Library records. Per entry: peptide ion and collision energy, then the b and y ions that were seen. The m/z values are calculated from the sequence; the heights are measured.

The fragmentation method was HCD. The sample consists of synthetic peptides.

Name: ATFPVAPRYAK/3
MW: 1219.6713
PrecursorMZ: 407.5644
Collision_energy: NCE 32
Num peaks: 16
147.113 209 y1
173.092 138 b2
218.150 10 y2
317.687 46 y5^2
353.206 86 y6^2
381.213 32 y3
402.740 78 y7^2
451.266 504 y8^2
524.801 19 y9^2
537.314 27 y4
575.324 20 y10^2
634.367 505 y5
684.372 20 b7
705.404 999 y6
804.473 576 y7
901.525 171 y8

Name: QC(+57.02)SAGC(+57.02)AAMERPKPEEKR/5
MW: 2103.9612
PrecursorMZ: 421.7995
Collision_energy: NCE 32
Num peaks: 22
175.119 363 y1
289.096 233 b2
303.214 342 y2
329.680 372 y5^2
376.129 311 b3
390.219 71 y9^3
432.257 174 y3
433.899 286 y10^3
442.253 46 y7^2
447.166 249 b4
457.578 727 y11^3
481.258 512 y12^3
504.187 243 b5
520.304 159 y8^2
534.601 53 y13^3
561.299 143 y4
584.825 450 y9^2
650.346 999 y10^2
658.352 428 y5
685.864 965 y11^2
721.383 412 y12^2
883.500 164 y7

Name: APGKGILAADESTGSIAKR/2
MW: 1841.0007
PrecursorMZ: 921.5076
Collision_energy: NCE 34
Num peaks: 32
169.097 183 b2
175.119 336 y1
226.119 69 b3
303.214 64 y2
354.214 279 b4
374.251 83 y3
411.235 299 b5
487.335 40 y4
524.319 413 b6
574.367 38 y5
631.389 91 y6
637.403 360 b7
659.852 23 y13^2
708.440 183 b8
732.436 80 y7
744.904 34 y15^2
779.477 67 b9
808.952 160 y16^2
819.468 281 y8
837.463 120 y17^2
885.989 379 y18^2
894.504 61 b10
948.511 564 y9
1023.547 24 b11
1063.538 389 y10
1134.575 736 y11
1205.612 999 y12
1318.696 956 y13
1431.780 196 y14
1488.802 608 y15
1616.897 16 y16
1673.918 96 y17

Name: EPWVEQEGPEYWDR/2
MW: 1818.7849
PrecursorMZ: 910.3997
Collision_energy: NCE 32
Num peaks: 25
175.119 323 y1
227.103 94 b2
290.146 137 y2
413.182 164 b3
461.706 9 y7^2
476.225 247 y3
512.250 118 b4
526.228 18 y8^2
590.257 13 y9^2
639.289 250 y4
641.293 39 b5
768.331 35 y5
769.352 38 b6
797.352 21 y12^2
845.878 53 y13^2
865.384 313 y6
898.394 15 b7
922.405 999 y7
955.416 11 b8
1051.448 481 y8
1052.468 172 b9
1179.506 480 y9
1308.549 886 y10
1407.618 298 y11
1593.697 135 y12

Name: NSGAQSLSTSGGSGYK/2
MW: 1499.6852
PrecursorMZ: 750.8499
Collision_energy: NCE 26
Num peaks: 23
147.113 99 y1
202.082 372 b2
259.104 337 b3
330.141 384 b4
367.198 65 y3
454.230 63 y4
458.199 235 b5
511.251 61 y5
545.231 77 b6
568.273 201 y6
586.283 46 y12^2
621.802 37 y13^2
655.305 293 y7
658.315 135 b7
693.828 70 y15^2
745.348 108 b8
756.352 325 y8
843.384 999 y9
956.468 432 y10
1043.500 872 y11
1171.559 420 y12
1242.596 93 y13
1299.618 210 y14

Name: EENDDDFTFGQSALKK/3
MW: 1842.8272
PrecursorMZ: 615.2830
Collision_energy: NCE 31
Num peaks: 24
147.113 222 y1
230.168 13 y4^2
259.092 135 b2
273.684 27 y5^2
275.208 234 y2
366.224 209 y7^2
388.292 101 y3
439.758 362 y8^2
459.329 103 y4
490.282 374 y9^2
546.361 300 y5
563.816 375 y10^2
621.330 257 y11^2
674.420 115 y6
678.843 463 y12^2
718.216 62 b6
731.441 999 y7
736.357 395 y13^2
793.378 377 y14^2
857.900 66 y15^2
878.509 814 y8
979.557 503 y9
1126.625 108 y10
1241.652 51 y11

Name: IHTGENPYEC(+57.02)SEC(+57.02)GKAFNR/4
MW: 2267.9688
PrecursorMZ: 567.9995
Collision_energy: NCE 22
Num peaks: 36
175.119 4 y1
251.150 30 b2
269.635 2 b5^2
289.162 3 y2
326.656 26 b6^2
352.198 10 b3
356.835 2 y9^3
375.182 171 b7^2
409.219 5 b4
410.178 31 y10^3
426.711 17 y7^2
436.230 8 y3
453.192 30 y11^3
456.714 59 b8^2
491.232 19 y8^2
507.267 20 y4
521.235 67 b9^2
534.748 101 y9^2
538.262 34 b5
539.898 381 y13^3
577.912 11 y14^3
601.251 9 b10^2
614.763 463 y10^2
652.305 502 b6
673.616 12 y17^3
679.285 999 y11^2
692.384 6 y6
719.302 3 y18^3
749.358 22 b7
760.816 141 y12^2
809.343 65 y13^2
852.414 7 y7
866.364 2 y14^2
912.421 27 b8
1041.464 11 b9
1068.489 2 y9

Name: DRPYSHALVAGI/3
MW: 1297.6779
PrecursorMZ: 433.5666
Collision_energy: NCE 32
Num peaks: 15
132.102 187 y1
189.123 128 y2
260.160 6 y3
272.135 11 b2
378.675 618 b6^2
414.193 999 b7^2
470.735 440 b8^2
520.270 91 b9^2
532.251 7 b4
555.788 22 b10^2
584.299 10 b11^2
619.283 52 b5
756.342 35 b6
827.379 50 b7
940.464 17 b8